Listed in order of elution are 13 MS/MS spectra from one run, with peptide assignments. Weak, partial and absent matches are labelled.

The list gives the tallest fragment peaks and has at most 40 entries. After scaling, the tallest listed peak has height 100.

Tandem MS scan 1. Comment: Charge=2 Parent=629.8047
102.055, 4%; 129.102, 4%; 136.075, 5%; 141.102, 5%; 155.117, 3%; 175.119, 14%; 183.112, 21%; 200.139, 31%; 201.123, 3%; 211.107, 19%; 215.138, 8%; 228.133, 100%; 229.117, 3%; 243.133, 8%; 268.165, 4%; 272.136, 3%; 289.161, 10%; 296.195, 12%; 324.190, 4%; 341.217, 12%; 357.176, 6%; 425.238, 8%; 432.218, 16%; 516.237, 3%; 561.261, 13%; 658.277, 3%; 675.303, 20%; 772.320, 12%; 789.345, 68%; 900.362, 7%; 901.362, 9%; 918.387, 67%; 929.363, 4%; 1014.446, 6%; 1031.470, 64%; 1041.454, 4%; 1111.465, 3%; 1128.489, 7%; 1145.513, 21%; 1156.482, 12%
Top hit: INLENNEE[+14.0157]NR (0.85)
Chemical formula: C50H83N17O21
Intensity explained: 84%
Bond coverage: 9 of 9
Interpreted peaks: 175.119 y1, 289.161 y2, 432.218 y3, 561.261 y4, 675.303 y5, 789.345 y6, 918.387 y7, 1031.470 y8, 516.237 y8^2, 1145.513 y9, 228.133 b2, 341.217 b3, 272.136 y2-NH3, 658.277 y5-NH3, 772.320 y6-NH3, 901.362 y7-NH3, 1014.446 y8-NH3, 1128.489 y9-NH3, 211.107 b2-NH3, 324.190 b3-NH3, 200.139 a2, 215.138 int(LE-CO), 243.133 int(LE), 357.176 int(NLE), 102.055 immonium E

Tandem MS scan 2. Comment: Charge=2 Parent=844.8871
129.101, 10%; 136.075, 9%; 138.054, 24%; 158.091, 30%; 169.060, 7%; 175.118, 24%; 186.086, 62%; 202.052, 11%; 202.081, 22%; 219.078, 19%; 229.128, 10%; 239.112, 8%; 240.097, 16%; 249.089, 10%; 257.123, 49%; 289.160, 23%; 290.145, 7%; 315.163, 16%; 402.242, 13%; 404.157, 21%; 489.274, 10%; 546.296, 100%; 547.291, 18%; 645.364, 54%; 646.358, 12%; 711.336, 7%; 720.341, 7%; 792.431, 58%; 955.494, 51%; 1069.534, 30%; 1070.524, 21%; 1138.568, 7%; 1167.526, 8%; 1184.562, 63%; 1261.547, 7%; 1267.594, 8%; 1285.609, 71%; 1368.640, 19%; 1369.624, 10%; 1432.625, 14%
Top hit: NAAM[+15.9949]TN[+0.9840]NYFVGSINR (0.50); NAAM[+15.9949]TNN[+0.9840]YFVGSINR (0.45)
The doubt is over which residue is modified.
Interpreted peaks (first sequence): 175.118 y1, 289.160 y2, 402.242 y3, 489.274 y4, 546.296 y5, 645.364 y6, 792.431 y7, 955.494 y8, 1069.534 y9, 1184.562 y10, 1285.609 y11, 186.086 b2, 257.123 b3, 404.157 b4, 1167.526 y10-NH3, 1267.594 y11-H2O, 1368.640 y12-CH4SO, 169.060 b2-NH3, 239.112 b3-H2O, 240.097 b3-NH3, 158.091 a2, 229.128 a3, 219.078 int(AM[+15.9949]), 249.089 int(M[+15.9949]T), 315.163 int(SIN), 136.075 immonium Y

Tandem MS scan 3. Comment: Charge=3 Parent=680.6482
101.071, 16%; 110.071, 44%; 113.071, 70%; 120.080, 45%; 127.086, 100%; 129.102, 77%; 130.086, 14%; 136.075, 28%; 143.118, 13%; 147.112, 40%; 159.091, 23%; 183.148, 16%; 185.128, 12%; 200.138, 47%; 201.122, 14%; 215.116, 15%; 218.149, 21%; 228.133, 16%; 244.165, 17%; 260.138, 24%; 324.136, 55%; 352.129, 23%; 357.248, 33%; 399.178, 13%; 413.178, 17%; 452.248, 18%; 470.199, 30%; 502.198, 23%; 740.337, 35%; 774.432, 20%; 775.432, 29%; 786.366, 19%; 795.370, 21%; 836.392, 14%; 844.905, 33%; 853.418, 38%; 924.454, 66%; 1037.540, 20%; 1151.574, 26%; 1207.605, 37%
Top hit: [+57.0215]-M[+15.9949]FVEDGHNIALC[+57.0215]QSFAK (0.70)
Interpreted peaks: 147.112 y1, 218.149 y2, 452.248 y4, 740.337 y6, 853.418 y7, 924.454 y8, 1037.540 y9, 1151.574 y10, 795.370 y14^2, 844.905 y15^2, 352.129 b2, 502.198 b8^2, 129.102 y1-H2O, 130.086 y1-NH3, 200.138 y2-H2O, 201.122 y2-NH3, 836.392 y7-NH3, 786.366 y14-H2O^2, 324.136 a2, 185.128 int(IA), 228.133 int(NI), 101.071 immonium Q, 110.071 immonium H, 120.080 immonium F

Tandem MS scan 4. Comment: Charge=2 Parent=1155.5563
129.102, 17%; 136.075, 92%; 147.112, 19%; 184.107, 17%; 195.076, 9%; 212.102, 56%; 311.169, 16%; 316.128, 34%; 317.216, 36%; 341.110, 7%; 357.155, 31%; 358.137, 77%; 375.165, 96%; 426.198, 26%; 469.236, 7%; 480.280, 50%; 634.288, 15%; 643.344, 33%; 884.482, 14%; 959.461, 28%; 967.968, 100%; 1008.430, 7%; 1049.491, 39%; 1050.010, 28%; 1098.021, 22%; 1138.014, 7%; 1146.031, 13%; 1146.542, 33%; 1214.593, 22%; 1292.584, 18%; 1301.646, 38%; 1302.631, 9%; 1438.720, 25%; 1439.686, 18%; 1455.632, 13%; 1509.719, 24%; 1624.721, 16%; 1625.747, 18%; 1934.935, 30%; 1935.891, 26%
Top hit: NPYPNVDAHSGC[+57.0215]LLQYYGLK selected as M+1 (0.99)
Chemical formula: C104H153N27O31S
Intensity explained: 74%
Bond coverage: 10 of 19
Interpreted peaks: 147.112 y1, 317.216 y3, 480.280 y4, 643.344 y5, 884.482 y7, 1301.646 y11, 1438.720 y12, 1934.935 y17, 967.968 y17^2, 1098.021 y19^2, 212.102 b2, 375.165 b3, 129.102 y1-H2O, 959.461 y17-NH3^2, 195.076 b2-NH3, 357.155 b3-H2O, 358.137 b3-NH3, 184.107 a2, 1146.542 parent-NH3^2, 311.169 int(PNV), 426.198 int(PNVD), 634.288 int(PNVDAH), 136.075 immonium Y

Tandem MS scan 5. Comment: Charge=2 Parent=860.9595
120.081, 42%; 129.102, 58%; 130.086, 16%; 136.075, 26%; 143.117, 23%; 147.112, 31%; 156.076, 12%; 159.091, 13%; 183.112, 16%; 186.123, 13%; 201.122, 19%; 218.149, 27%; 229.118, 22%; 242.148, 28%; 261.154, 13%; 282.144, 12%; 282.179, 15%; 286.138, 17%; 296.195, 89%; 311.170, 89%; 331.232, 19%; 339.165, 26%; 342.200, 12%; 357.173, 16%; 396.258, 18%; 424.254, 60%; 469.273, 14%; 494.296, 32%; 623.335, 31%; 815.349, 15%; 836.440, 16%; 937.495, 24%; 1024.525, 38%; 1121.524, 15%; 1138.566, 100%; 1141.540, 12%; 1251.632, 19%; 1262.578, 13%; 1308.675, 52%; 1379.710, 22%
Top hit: IS[+27.9949]IAGINSTNVEYLAK (0.40); [+27.9949]-ISIAGINSTNVEYLAK (0.30)
The doubt is over which residue is modified.
Interpreted peaks (first sequence): 147.112 y1, 218.149 y2, 331.232 y3, 494.296 y4, 623.335 y5, 836.440 y7, 937.495 y8, 1024.525 y9, 1138.566 y10, 1308.675 y12, 1379.710 y13, 229.118 b2, 342.200 b3, 129.102 y1-H2O, 130.086 y1-NH3, 201.122 a2, 242.148 int(IAG), 357.173 int(S[+27.9949]IAG), 136.075 immonium Y

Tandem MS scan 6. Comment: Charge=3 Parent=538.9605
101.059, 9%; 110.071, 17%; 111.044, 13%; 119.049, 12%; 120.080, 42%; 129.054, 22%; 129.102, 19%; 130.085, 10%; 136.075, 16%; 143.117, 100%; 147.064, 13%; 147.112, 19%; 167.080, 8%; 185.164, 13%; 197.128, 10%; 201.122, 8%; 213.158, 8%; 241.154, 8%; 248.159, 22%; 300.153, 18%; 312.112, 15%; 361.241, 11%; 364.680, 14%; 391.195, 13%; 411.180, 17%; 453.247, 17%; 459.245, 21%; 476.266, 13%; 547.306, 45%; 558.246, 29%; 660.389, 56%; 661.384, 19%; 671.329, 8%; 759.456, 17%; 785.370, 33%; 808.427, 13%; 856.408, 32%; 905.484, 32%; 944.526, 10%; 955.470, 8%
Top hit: [+43.0058]-HMVFLGGAVLADLTK (0.75)
Interpreted peaks: 147.112 y1, 248.159 y2, 361.241 y3, 476.266 y4, 547.306 y5, 660.389 y6, 759.456 y7, 944.526 y10, 312.112 b2, 411.180 b3, 558.246 b4, 671.329 b5, 364.680 b6^2, 785.370 b7, 856.408 b8, 955.470 b9, 129.102 y1-H2O, 130.085 y1-NH3, 459.245 y4-NH3, 185.164 int(VL-CO), 213.158 int(VL), 300.153 int(LAD), 110.071 immonium H, 120.080 immonium F

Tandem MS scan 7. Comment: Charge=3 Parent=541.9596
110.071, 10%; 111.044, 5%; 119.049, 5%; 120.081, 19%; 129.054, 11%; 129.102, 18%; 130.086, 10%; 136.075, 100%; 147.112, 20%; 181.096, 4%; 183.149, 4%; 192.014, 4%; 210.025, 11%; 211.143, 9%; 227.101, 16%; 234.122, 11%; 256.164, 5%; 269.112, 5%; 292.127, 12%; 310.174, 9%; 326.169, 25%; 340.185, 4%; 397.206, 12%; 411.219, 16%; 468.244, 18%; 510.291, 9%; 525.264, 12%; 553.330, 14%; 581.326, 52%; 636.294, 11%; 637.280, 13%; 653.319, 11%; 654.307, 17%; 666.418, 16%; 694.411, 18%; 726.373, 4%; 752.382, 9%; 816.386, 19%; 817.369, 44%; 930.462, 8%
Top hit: LPEVAALIYQ[+0.9840]NTYK (0.85); LPEVAALIYQN[+0.9840]TYK (0.10)
The doubt is over which residue is modified.
Chemical formula: C76H118N16O23
Intensity explained: 76%
Bond coverage: 11 of 13
Interpreted peaks (first sequence): 147.112 y1, 310.174 y2, 411.219 y3, 525.264 y4, 654.307 y5, 817.369 y6, 211.143 b2, 340.185 b3, 510.291 b5, 581.326 b6, 694.411 b7, 129.102 y1-H2O, 130.086 y1-NH3, 636.294 y5-H2O, 637.280 y5-NH3, 183.149 a2, 553.330 a6, 666.418 a7, 227.101 int(PE), 256.164 int(AAL), 326.169 int(PEV), 397.206 int(PEVA), 468.244 int(PEVAA), 136.075 immonium Y

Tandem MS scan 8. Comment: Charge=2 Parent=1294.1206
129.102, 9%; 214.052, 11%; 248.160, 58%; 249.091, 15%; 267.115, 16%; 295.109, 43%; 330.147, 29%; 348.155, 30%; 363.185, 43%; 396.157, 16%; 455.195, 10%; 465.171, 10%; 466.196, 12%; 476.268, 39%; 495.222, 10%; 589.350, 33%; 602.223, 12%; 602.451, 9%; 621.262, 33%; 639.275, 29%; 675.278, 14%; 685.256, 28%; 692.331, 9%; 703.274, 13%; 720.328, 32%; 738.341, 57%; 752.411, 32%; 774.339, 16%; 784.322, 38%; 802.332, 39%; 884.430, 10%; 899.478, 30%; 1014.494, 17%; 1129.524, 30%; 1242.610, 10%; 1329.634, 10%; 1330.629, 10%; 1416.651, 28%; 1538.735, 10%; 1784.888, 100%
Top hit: VTM[+15.9949]FSGYPGTLSSIDDFYLLDTK selected as M+1 (0.99)
Chemical formula: C118H176N24O39S
Intensity explained: 79%
Bond coverage: 14 of 22
Interpreted peaks: 248.160 y2, 363.185 y3, 476.268 y4, 589.350 y5, 752.411 y6, 899.478 y7, 1014.494 y8, 1129.524 y9, 1242.610 y10, 1329.634 y11, 1784.888 y16, 348.155 b3, 495.222 b4, 639.275 b6, 802.332 b7, 129.102 y1-H2O, 884.430 y16-NH3^2, 330.147 b3-H2O, 621.262 b6-H2O, 738.341 b7-CH4SO, 784.322 b7-H2O, 774.339 a7, 267.115 int(M[+15.9949]F-CO), 295.109 int(M[+15.9949]F), 396.157 int(TM[+15.9949]F), 1330.629 y11 iso1

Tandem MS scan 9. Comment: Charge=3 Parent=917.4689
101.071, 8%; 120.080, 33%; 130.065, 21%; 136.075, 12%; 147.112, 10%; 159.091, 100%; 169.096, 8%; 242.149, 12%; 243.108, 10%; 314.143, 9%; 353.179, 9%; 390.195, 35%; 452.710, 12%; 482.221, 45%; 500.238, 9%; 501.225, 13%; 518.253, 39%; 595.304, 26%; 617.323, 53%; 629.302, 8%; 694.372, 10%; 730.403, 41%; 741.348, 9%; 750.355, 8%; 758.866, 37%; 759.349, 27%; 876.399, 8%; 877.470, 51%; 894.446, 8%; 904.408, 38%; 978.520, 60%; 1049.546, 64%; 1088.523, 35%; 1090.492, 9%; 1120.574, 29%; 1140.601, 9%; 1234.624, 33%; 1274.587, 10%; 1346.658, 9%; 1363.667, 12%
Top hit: LAPAGSYNTNVWLQNAATFLVQGGEK selected as M+1 (0.60); LAPAGSYNTNVWLQ[+0.9840]NAATFLVQGGEK (0.25)
A deamidated peptide is hard to tell from a heavier isotope of the unmodified one.
Interpreted peaks (first sequence): 147.112 y1, 390.195 y4, 518.253 y5, 617.323 y6, 730.403 y7, 877.470 y8, 978.520 y9, 1049.546 y10, 1234.624 y12, 1088.523 b11, 130.065 y2-NH3^2, 500.238 y5-H2O, 501.225 y5-NH3, 169.096 int(AP), 242.149 int(LQ), 243.108 int(QN), 314.143 int(QNA), 101.071 immonium Q, 120.080 immonium F, 136.075 immonium Y, 159.091 immonium W

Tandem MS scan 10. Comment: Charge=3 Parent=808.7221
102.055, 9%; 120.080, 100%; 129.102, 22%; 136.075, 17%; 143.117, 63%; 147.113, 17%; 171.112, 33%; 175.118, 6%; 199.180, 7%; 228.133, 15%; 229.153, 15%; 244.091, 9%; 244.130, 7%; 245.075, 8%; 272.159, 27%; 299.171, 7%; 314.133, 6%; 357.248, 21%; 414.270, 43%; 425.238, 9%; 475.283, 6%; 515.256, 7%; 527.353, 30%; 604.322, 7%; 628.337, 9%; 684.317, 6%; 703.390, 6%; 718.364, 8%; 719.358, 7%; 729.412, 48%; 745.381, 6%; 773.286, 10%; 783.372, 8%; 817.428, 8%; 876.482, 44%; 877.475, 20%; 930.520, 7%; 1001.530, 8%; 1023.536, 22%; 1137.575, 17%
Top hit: GLTPDTTN[+0.9840]EDLENFFSDIGPLK (0.55); GLTPDTTNEDLENFFSDIGPLK selected as M+1 (0.30)
A deamidated peptide is hard to tell from a heavier isotope of the unmodified one.
Interpreted peaks (first sequence): 147.113 y1, 357.248 y3, 414.270 y4, 527.353 y5, 729.412 y7, 876.482 y8, 171.112 b2, 272.159 b3, 129.102 y1-H2O, 143.117 a2, 244.091 int(EN), 245.075 int(N[+0.9840]E), 314.133 int(TPD), 102.055 immonium E, 120.080 immonium F

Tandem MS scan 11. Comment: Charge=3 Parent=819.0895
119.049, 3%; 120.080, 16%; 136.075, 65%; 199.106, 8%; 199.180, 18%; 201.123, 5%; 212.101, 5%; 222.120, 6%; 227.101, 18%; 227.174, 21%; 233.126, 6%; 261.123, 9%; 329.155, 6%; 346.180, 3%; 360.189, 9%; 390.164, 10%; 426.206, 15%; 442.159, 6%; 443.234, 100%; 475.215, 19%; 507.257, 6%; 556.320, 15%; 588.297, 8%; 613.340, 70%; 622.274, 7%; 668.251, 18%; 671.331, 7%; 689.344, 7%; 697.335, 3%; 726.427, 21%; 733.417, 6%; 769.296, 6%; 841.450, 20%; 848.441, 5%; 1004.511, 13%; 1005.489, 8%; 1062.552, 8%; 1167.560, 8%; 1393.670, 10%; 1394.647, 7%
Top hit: no confident match

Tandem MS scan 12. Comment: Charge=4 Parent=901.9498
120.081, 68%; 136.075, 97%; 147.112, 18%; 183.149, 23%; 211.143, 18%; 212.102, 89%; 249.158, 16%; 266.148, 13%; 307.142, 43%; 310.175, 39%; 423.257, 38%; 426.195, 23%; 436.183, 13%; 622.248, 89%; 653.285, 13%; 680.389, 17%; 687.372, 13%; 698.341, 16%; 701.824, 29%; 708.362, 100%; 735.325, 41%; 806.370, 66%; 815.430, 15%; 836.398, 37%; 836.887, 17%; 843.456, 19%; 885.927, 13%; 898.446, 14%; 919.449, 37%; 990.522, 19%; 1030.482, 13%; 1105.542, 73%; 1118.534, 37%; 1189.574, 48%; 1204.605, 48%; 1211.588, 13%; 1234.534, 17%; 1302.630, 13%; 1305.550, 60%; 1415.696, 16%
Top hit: IYEANVDHEYAPIVGVAAFNQLAAQLALGEEC[+57.0215]K selected as M+1 (0.85)
Chemical formula: C161H247N41O51S
Intensity explained: 57%
Bond coverage: 14 of 32
Interpreted peaks: 147.112 y1, 307.142 y2, 436.183 y3, 622.248 y5, 735.325 y6, 806.370 y7, 919.449 y8, 1118.534 y10, 1189.574 y11, 1234.534 b10, 1305.550 b11, 653.285 b11^2, 701.824 b12^2, 836.398 b15^2, 885.927 b16^2, 1030.482 y9-NH3, 249.158 a2, 183.149 int(PI-CO), 211.143 int(PI), 120.081 immonium F, 136.075 immonium Y

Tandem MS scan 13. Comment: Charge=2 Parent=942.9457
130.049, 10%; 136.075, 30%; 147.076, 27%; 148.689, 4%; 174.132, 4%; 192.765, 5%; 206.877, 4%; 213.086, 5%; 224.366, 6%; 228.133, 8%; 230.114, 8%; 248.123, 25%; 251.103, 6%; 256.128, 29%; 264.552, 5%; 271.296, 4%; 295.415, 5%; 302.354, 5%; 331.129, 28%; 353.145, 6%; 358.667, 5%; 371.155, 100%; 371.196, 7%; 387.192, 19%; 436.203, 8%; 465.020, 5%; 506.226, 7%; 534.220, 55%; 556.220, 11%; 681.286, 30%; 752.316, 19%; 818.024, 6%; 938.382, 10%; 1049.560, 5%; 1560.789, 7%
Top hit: [+27.9949]-NIDYFADAILDAVTSTQ (0.90)
Chemical formula: C83H125N19O31
Intensity explained: 72%
Bond coverage: 9 of 16
Interpreted peaks: 147.076 y1, 248.123 y2, 436.203 y4, 256.128 b2, 371.155 b3, 534.220 b4, 681.286 b5, 752.316 b6, 938.382 b8, 130.049 y1-NH3, 230.114 y2-H2O, 353.145 b3-H2O, 228.133 a2, 506.226 a4, 136.075 immonium Y

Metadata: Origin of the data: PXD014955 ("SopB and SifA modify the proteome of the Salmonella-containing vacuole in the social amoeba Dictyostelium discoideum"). Species in the dataset: Dictyostelium discoideum and Salmonella enterica subsp. enterica serovar Typhimurium str. 14028S. Experimental condition: fraction: gel slice 6. Protease used: trypsin. Note that the data were acquired on Q Exactive with HCD fragmentation.